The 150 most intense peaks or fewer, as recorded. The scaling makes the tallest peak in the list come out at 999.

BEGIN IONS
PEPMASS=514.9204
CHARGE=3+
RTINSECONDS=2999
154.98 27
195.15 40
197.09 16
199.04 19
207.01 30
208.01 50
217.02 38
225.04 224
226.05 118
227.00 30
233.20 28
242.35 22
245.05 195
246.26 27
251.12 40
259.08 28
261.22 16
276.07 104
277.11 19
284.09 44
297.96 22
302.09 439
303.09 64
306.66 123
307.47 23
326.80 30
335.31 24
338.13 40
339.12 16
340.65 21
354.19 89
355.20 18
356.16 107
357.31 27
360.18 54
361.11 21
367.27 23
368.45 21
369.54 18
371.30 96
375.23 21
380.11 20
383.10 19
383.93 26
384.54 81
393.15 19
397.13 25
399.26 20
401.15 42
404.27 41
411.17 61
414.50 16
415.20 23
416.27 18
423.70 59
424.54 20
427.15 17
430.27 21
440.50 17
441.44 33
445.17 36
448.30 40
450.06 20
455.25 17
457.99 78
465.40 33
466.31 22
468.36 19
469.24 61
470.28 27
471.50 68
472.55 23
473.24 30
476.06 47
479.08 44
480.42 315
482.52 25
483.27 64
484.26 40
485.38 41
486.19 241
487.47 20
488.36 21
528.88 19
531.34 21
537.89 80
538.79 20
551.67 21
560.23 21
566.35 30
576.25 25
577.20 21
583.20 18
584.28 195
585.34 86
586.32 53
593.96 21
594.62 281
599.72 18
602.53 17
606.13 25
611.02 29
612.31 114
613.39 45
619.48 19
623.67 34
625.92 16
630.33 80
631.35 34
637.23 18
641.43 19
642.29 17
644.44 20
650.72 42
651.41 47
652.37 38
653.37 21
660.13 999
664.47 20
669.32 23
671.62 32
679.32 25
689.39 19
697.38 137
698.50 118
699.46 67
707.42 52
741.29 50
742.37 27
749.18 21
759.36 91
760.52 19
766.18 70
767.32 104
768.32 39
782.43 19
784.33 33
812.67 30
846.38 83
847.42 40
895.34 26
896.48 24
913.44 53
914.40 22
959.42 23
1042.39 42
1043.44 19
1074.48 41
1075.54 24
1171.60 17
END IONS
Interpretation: SHMLDLSEEPKKE [almost certain]
PTMs: none
Matched intensity: 46%
Bond coverage: 11 of 12
Organism: Schizosaccharomyces pombe
Precursor neutral mass: 1541.739 Da
Specificity: one end was not made by the enzyme
Order not shown by the fragments: K12-E13
Peaks accounted for: 207.01 b2-H2O, 225.04 b2, 276.07 y2, 338.13 b3-H2O, 356.16 b3, 357.31 b3 13C, 371.30 y6-H2O²⁺, 404.27 y3, 469.24 b4, 480.42 y8²⁺, 483.27 y4-H2O, 486.19 y12³⁺, 537.89 y9²⁺, 584.28 b5, 585.34 b5 13C, 594.62 y10²⁺, 612.31 y5-H2O, 630.33 y5, 631.35 y5 13C, 660.13 y11²⁺, 697.38 b6, 759.36 y6, 760.52 y6 13C, 784.33 b7, 846.38 y7, 847.42 y7 13C, 913.44 b8, 914.40 b8 13C, 959.42 y8, 1042.39 b9, 1043.44 b9 13C, 1074.48 y9, 1075.54 y9 13C

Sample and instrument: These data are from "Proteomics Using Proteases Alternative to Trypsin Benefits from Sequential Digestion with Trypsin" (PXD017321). Source species: Schizosaccharomyces pombe OY26. These are CID spectra acquired on LTQ Orbitrap Elite. Fragment masses are of low resolution, good to about 0.5 m/z.